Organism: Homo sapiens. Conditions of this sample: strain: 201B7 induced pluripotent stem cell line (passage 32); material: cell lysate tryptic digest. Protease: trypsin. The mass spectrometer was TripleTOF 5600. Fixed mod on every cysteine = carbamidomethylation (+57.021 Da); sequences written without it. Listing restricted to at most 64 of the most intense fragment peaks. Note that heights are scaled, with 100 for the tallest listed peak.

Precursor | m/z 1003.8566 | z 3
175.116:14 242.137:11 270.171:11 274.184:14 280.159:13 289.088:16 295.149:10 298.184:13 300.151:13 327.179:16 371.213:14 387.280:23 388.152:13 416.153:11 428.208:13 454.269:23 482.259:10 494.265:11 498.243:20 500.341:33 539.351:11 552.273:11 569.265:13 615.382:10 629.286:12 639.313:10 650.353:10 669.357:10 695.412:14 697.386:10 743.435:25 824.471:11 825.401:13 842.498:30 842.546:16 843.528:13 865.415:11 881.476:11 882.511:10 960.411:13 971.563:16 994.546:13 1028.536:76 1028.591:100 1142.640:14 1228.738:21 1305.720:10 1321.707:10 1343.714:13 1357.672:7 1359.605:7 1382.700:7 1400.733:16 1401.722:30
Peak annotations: 175.116 -> y1 +R, 274.184 -> y2 +V, 615.382 -> y5 +DLL, 743.435 -> y6 +Q, 842.498 -> y7 +V, 971.563 -> y8 +E, 1028.591 -> y9 +G, 1343.714 -> y12 +DSL, 1400.733 -> y13 +G, 1382.700 -> y13-H2O, 494.265 -> b5-H2O, 650.353 -> b7-H2O
Likeliest peptide: DVPSLGVLQEGLLCQGDSLGEVQDLLVR [probable]
Error: -0.3 ppm | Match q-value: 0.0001 | Species: Homo sapiens | Stretches of unproven order: D1-Q15, D17-L19, D24-L26